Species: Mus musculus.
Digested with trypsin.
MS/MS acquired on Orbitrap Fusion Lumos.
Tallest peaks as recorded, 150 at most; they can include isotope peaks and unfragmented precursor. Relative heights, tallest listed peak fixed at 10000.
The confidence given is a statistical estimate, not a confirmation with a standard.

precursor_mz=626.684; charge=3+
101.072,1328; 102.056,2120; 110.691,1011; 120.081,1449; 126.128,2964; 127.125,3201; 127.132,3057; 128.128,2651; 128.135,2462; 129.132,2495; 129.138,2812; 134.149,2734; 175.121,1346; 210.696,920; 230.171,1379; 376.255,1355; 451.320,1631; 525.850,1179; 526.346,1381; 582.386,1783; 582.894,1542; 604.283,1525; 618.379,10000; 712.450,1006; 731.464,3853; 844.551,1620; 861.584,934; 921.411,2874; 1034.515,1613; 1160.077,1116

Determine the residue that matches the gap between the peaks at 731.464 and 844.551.
Gap 113.087: leucine or isoleucine (L/I), residue mass 113.084.

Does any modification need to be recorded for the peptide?
Affirmative: a TMTpro tag on the N-terminus.

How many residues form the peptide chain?
Residue count: 13.

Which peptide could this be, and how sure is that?
[+304.2071]-AIEILISTEWNER [0.99]

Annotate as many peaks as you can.
* 618.38 = b3
* 731.46 = b4
* 127.13 = tag reporter
* 127.13 = tag reporter
* 126.13 = tag reporter
* 921.41 = y7
* 129.14 = tag reporter
* 134.15 = tag reporter
* 128.13 = tag reporter
* 129.13 = tag reporter
* 128.14 = tag reporter
* 102.06 = immonium E
* 844.55 = b5
* 1034.52 = y8
* 604.28 = y4
* 376.26 = b1
* 175.12 = y1

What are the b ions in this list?
b1, b3, b4 and b5.

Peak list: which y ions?
y1, y4, y7 and y8.

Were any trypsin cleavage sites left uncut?
Missed sites: 0.